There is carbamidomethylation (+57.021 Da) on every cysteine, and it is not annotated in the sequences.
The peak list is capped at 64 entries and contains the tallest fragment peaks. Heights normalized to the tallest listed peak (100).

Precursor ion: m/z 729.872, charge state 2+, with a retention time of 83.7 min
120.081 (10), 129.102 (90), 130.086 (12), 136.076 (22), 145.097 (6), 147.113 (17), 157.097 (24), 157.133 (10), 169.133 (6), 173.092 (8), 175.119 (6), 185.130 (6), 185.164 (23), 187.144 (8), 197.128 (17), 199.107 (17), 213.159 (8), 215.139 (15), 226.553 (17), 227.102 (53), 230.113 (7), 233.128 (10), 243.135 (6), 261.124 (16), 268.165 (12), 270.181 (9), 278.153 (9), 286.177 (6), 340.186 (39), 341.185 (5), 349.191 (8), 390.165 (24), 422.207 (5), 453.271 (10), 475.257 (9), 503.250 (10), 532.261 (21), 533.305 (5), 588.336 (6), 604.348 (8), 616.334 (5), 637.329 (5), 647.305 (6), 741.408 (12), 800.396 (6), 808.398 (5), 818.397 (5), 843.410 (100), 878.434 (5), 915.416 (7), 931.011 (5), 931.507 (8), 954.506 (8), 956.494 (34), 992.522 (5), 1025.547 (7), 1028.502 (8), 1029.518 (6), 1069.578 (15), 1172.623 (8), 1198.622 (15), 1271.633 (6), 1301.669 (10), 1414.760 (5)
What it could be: {"YPEILPVDWNGR": "99%"}
Bonds covered: 6 of 11 | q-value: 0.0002 | Protein match: Beta-galactosidase (Ferpe_0848, H9UBS1) | Location: 86-97 | Organism: Fervidobacterium pennivorans | Stretches of unproven order: Y1-P2, P6-D8, W9-G11
Assigned peaks: imm. Y 136.076, y1 175.119, a2 233.128, b2 261.124, internal PEI 340.186, b3 390.165, y7^2 422.207, internal PEIL 453.271, a4 475.257, b4 503.250, y4 532.261, a5 588.336, b5 616.334, y7 843.410, y8 956.494, y9 1069.578, y10 1198.622

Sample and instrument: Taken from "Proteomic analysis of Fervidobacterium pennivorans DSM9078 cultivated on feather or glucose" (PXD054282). This one is from Fervidobacterium pennivorans DSM 9078. Conditions of this sample: strain: DSM 9078; genome: CP003260. The proteins had been digested by trypsin. The spectra were recorded on Orbitrap Exploris 480.